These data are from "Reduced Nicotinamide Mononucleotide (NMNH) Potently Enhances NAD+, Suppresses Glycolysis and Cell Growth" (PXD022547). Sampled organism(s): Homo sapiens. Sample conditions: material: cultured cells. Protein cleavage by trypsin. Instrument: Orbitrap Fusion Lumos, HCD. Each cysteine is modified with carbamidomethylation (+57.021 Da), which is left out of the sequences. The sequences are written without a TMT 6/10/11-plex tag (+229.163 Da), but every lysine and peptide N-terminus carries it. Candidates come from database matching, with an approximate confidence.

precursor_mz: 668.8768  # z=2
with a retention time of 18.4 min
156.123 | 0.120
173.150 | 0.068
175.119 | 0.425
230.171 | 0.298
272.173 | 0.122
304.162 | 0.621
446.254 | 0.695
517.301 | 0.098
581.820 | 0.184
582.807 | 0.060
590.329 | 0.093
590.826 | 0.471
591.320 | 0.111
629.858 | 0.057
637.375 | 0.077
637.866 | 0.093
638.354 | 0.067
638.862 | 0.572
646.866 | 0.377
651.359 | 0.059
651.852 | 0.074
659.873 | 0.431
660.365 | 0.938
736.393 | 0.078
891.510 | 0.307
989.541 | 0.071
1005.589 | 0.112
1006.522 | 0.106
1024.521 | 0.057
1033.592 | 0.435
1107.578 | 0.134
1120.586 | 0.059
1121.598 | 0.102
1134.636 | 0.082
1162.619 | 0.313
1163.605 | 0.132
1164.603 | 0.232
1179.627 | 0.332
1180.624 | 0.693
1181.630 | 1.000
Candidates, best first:
* TDKTEER (very likely)
Mods: only the fixed ones
Calculated mass: 1335.7400 Da
Precursor mass error: -0.7 ppm
Explained intensity: 48%
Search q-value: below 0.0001
Source protein: Tensin-3 (TNS3, Q68CZ2)
Protein positions: 402-408
Precursor neutral mass: 1335.739 Da
Peak identities:
156.123 | 0.120 (?)
173.150 | 0.068 (?)
175.119 | 0.425 (y1+)
230.171 | 0.298 (cleaved tag)
272.173 | 0.122 (?)
304.162 | 0.621 (y2+)
446.254 | 0.695 (y5++)
517.301 | 0.098 (b5++)
581.820 | 0.184 (b6++)
582.807 | 0.060 (?)
590.329 | 0.093 (?)
590.826 | 0.471 (?)
591.320 | 0.111 (?)
629.858 | 0.057 (?)
637.375 | 0.077 (?)
637.866 | 0.093 (?)
638.354 | 0.067 (?)
638.862 | 0.572 (?)
646.866 | 0.377 (?)
651.359 | 0.059 (?)
651.852 | 0.074 (?)
659.873 | 0.431 (p-H2O++)
660.365 | 0.938 (p-NH3++)
736.393 | 0.078 (?)
891.510 | 0.307 (y5+)
989.541 | 0.071 (?)
1005.589 | 0.112 (?)
1006.522 | 0.106 (y6+)
1024.521 | 0.057 (?)
1033.592 | 0.435 (b5+)
1107.578 | 0.134 (?)
1120.586 | 0.059 (?)
1121.598 | 0.102 (?)
1134.636 | 0.082 (a6+)
1162.619 | 0.313 (b6+)
1163.605 | 0.132 (?)
1164.603 | 0.232 (?)
1179.627 | 0.332 (?)
1180.624 | 0.693 (?)
1181.630 | 1.000 (?)